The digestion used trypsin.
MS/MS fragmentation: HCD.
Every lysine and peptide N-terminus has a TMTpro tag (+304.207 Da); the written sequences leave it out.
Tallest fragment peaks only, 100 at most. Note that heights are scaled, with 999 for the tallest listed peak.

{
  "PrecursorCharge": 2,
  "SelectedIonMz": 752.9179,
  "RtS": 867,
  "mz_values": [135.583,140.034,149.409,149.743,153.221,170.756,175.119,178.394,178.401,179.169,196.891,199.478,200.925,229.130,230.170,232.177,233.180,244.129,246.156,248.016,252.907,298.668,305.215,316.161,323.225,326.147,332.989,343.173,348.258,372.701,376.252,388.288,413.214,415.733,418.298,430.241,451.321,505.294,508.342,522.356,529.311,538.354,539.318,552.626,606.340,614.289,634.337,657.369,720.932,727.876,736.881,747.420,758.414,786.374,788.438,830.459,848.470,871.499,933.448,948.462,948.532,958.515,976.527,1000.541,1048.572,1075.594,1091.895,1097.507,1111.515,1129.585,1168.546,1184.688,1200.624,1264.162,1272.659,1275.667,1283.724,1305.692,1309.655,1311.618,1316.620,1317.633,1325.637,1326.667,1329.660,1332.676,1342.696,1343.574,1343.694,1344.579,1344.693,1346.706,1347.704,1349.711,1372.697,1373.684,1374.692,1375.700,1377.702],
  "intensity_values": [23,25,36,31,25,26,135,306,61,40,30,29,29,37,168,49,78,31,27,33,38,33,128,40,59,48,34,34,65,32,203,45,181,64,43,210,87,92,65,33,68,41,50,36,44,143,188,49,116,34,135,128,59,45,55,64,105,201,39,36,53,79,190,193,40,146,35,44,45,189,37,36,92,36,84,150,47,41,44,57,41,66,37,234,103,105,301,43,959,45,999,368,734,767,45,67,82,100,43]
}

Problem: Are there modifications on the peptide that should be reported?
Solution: No, none to report.

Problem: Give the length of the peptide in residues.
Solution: 11 residues in total.

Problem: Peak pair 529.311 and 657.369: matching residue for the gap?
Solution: Measured gap 128.058 versus residue mass 128.059: a match to glutamine (Q).

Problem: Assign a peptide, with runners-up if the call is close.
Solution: AEELTQVPSAR
Confidence: 0.99

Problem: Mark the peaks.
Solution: 175.119 is y1, 229.130 is y2-NH3, 246.156 is y2, 305.215 is intact tag, 316.161 is y3-NH3, 348.258 is a1, 376.252 is b1, 413.214 is y4-NH3, 430.241 is y4, 505.294 is b2, 529.311 is y5, 606.340 is a3, 634.337 is b3, 657.369 is y6, 747.420 is b4, 758.414 is y7, 830.459 is b5-H2O, 848.470 is b5, 871.499 is y8, 948.532 is a6, 958.515 is b6-H2O, 976.527 is b6, 1000.541 is y9, 1075.594 is b7, 1129.585 is y10

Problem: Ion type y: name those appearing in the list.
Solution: y1, y2, y4, y5, y6, y7, y8, y9 and y10.

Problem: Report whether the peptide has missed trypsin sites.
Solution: No, none.